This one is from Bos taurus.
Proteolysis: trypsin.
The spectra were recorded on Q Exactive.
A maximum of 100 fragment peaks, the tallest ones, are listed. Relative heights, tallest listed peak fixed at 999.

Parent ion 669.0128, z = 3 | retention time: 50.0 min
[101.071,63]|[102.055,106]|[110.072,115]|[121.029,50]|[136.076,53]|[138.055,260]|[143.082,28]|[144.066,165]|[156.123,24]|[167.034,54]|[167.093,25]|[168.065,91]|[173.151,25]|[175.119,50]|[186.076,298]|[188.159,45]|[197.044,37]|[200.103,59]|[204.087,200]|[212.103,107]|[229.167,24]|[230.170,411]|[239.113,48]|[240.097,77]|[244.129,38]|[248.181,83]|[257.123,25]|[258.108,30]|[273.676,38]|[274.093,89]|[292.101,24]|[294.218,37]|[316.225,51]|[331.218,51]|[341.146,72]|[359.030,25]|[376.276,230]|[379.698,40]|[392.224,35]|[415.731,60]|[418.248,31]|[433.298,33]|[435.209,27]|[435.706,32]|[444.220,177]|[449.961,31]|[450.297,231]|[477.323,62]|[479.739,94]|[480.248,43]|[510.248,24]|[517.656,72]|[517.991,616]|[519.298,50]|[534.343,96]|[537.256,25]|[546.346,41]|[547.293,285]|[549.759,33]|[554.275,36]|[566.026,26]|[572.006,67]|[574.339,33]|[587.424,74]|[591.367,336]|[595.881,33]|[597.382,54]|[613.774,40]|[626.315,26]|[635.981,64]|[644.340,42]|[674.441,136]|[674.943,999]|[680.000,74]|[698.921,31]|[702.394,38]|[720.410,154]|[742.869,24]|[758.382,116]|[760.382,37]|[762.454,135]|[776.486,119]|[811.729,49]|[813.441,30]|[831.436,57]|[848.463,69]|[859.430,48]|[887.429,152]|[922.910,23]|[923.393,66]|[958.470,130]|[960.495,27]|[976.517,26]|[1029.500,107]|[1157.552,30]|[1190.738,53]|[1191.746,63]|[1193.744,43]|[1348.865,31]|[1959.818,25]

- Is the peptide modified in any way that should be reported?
  Yes, it carries a TMT 6/10/11-plex tag on the N-terminus and a TMT 6/10/11-plex tag on K15.

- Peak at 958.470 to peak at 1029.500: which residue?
  Taking the difference yields 71.030, in agreement with alanine (A), residue mass 71.037.

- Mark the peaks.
  376.276 y1 | 477.323 y2 | 534.343 y3 | 591.367 y4 | 720.410 y5 | 848.463 y6 | 976.517 y7 | 331.218 b1 | 418.248 b2 | 547.293 b3 | 644.340 b4 | 758.382 b5 | 887.429 b6 | 958.470 b7 | 1029.500 b8 | 1157.552 b9 | 574.339 y4-NH3 | 702.394 y5-H2O | 831.436 y6-NH3 | 415.731 y6-H2O^2 | 480.248 y7-NH3^2 | 519.298 a3 | 859.430 a6 | 341.146 internal-EPN | 101.071 Q immonium | 102.055 E immonium | 230.170 intact tag

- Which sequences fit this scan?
  1. [TMT6plex]-TSEPNEAAQQEGGTK[TMT6plex] (99%)

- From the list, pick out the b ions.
  b1, b2, b3, b4, b5, b6, b7, b8 and b9.

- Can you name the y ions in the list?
  y1, y2, y3, y4, y5, y6 and y7.

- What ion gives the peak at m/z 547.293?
  The ion observed at m/z 547.293 is b3. It represents the first 3 residues (TSE), charge 1+.